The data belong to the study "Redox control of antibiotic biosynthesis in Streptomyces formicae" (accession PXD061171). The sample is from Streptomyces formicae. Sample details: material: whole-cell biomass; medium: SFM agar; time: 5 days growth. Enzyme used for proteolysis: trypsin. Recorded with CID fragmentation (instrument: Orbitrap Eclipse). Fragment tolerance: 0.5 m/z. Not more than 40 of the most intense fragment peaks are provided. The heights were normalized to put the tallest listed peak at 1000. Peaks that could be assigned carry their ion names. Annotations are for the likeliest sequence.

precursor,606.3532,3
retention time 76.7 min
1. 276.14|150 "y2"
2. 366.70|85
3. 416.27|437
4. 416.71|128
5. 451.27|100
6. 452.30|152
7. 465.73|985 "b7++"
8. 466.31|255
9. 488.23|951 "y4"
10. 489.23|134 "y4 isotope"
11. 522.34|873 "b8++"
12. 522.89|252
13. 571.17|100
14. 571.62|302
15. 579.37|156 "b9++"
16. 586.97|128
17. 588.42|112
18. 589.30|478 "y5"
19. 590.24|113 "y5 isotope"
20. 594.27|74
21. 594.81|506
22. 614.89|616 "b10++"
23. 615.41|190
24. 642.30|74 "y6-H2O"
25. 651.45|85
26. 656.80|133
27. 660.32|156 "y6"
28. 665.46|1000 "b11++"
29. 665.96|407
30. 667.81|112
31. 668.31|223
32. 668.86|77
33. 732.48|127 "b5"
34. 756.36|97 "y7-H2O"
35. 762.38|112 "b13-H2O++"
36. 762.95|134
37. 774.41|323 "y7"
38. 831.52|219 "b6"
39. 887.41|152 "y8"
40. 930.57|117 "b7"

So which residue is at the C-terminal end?
Arginine (R).

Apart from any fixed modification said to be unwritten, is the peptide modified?
Yes, the peptide has a TMTpro tag on the N-terminus.

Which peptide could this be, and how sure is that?
[TMTpro]-AGSLVVVINATPDTR (prob. 99%)

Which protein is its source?
Neopullulanase / Maltodextrin glucosidase (KY5_2221c, A0A291Q692), residues 839 to 853.

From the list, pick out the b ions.
b5, b6, b7, b8, b9, b10 and b11.